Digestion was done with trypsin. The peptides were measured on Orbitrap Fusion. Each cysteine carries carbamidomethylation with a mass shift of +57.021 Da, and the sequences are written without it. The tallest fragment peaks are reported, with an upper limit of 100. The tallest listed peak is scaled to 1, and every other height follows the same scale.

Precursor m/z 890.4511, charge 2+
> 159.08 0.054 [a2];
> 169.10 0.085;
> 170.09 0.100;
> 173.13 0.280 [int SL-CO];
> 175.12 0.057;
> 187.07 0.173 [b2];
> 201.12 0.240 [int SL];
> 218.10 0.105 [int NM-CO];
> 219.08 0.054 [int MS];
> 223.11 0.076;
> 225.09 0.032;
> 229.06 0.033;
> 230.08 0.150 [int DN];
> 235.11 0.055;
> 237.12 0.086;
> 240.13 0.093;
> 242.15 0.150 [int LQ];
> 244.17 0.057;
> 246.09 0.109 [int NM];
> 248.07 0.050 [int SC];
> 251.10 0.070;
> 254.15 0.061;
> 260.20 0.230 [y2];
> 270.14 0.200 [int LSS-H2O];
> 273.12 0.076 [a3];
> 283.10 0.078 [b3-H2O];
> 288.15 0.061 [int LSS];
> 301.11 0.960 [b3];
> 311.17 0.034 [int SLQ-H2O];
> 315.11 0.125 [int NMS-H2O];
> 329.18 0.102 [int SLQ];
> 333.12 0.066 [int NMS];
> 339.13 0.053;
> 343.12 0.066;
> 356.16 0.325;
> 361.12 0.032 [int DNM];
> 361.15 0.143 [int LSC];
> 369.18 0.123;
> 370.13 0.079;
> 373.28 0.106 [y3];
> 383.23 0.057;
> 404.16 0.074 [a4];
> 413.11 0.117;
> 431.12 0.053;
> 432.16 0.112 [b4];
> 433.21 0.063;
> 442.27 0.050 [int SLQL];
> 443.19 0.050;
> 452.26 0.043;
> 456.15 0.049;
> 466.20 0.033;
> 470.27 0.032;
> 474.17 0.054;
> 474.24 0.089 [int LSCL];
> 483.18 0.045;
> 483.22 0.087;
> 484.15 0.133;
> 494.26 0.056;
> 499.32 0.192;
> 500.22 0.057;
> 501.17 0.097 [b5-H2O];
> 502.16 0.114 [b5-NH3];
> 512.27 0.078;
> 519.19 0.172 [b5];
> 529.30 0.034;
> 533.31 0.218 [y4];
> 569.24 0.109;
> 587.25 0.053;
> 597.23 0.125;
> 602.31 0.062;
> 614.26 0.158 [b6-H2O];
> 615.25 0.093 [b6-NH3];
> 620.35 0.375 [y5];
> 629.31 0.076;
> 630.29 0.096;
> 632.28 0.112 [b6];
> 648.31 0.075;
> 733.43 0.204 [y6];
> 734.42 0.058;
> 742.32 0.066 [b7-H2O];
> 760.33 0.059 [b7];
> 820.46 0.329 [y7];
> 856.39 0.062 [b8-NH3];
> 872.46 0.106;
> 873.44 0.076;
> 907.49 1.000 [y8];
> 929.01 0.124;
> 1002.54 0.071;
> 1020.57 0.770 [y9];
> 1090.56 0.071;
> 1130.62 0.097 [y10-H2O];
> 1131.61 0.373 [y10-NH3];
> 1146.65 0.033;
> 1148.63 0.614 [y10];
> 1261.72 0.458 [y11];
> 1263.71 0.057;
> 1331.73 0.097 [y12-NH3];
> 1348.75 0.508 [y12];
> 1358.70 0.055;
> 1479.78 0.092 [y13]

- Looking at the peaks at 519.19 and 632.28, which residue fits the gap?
  The step is 113.09; leucine or isoleucine (L/I) has residue mass 113.08 and matches it.

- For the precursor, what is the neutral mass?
  1778.888 Da, obtained as 2 × (m/z − 1.00728).

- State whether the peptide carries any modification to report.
  No, there is none to report.

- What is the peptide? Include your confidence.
  #1 ADNMSLQLSSLSCLLK [firm, 99%]

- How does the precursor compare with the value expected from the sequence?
  The calculated m/z is 890.4526, so the error is -1.7 ppm.

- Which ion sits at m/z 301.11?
  The signal at m/z 301.11 corresponds to b3, namely the first 3 residues (ADN), charge 1+.

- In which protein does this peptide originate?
  Aminopeptidase N (pepN, Q5LPK7, Ruegeria pomeroyi), residues 688 to 703.